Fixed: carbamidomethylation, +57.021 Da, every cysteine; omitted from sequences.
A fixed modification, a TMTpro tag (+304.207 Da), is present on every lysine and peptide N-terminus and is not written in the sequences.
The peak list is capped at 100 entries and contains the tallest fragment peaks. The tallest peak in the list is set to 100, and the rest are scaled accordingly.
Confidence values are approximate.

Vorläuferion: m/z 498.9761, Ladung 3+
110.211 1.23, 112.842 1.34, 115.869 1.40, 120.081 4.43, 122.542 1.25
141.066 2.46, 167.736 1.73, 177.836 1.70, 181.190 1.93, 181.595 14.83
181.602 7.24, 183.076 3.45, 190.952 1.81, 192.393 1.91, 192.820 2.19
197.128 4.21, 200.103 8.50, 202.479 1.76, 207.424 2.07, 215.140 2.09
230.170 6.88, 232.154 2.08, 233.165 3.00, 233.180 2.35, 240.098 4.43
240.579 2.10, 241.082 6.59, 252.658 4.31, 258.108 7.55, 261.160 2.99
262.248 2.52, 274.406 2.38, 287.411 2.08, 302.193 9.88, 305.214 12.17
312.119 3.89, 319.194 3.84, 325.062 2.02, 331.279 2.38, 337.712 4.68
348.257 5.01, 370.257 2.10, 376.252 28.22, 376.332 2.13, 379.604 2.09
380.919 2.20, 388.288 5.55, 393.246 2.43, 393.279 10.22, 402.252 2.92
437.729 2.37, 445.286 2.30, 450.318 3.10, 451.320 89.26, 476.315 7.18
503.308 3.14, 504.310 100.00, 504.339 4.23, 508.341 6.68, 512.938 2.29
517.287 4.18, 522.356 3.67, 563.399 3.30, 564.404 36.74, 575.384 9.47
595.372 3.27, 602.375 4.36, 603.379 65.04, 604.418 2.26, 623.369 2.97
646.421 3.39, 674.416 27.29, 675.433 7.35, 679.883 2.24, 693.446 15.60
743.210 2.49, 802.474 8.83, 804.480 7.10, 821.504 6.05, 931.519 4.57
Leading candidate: AQVAQELK
Assignment confidence: very strong
Formula: C54[13C]14H117N13[15N]4O19
Calculated monoisotopic mass: 1493.9063 Da
Intensity explained: 69%
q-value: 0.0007
Protein match: Mitochondrial ubiquitin ligase activator of NFKB 1 (Mul1, Q8VCM5)
Protein positions: 33-40
Protein's organism: Mus musculus
Order not shown by the fragments: none
Peak annotations: y1 = 451.32; y2 = 564.40; y3 = 693.45; y4 = 821.50; b1 = 376.25; b2 = 504.31; b3 = 603.38; b4 = 674.42; b5 = 802.47; b6 = 931.52; y3-18 = 675.43; y4-17 = 804.48; y4-18^2 = 402.25; a1 = 348.26; a2 = 476.32; a3 = 575.38; a4 = 646.42; int AQ = 200.10; int QE-18 = 240.10; int QE = 258.11; cleaved tag = 305.21

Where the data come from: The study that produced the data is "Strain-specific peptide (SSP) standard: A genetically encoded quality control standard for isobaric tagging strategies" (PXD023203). The sample is from Mus musculus. Enzyme: trypsin. The spectra come from Orbitrap Eclipse, and fragmentation was by HCD.